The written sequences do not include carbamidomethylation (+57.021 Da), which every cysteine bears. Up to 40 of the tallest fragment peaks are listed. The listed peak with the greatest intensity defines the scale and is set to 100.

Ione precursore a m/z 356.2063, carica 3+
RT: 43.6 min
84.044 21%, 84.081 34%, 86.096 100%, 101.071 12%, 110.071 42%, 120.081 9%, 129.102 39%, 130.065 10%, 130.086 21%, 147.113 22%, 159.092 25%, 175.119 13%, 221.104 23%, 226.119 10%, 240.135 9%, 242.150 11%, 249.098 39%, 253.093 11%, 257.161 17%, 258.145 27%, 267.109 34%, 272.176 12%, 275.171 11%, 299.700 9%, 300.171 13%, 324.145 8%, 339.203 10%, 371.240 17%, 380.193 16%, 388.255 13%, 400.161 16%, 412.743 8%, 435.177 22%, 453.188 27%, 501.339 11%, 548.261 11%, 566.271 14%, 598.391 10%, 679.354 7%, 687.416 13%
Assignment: LEHWLLQK (firm)
Mods: none
Theoretical neutral mass: 1065.5971 Da
Bonds covered: 6 of 7
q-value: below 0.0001
Protein: Transmembrane protein (TGME49_225150, S8EXB9)
Protein positions: 151-158
Taxon: Toxoplasma gondii
Precursor neutral mass: 1065.597 Da
Order not fixed by the main ion series: L1-E2
Explained peaks: 147.11 y1; 275.17 y2; 388.26 y3; 501.34 y4; 687.42 y5; 412.74 y6^2+; 380.19 b3; 566.27 b4; 679.35 b5; 129.10 y1-H2O; 130.09 y1-NH3; 257.16 y2-H2O; 258.15 y2-NH3; 548.26 b4-H2O; 242.15 internal LQ; 249.10 internal EH-H2O; 267.11 internal EH; 272.18 internal WL-CO; 300.17 internal WL; 324.15 internal HW; 435.18 internal EHW-H2O; 453.19 internal EHW; 84.04 imm E-H2O; 84.08 imm K-NH3; 86.10 imm L/I; 101.07 imm Q; 110.07 imm H; 159.09 imm W

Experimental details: This sample is of Toxoplasma gondii ME49 origin. Conditions of this sample: strain: ME49; extract: in-gel tryptic digest. Digestion protease: trypsin. The instrument in this experiment was Orbitrap Eclipse.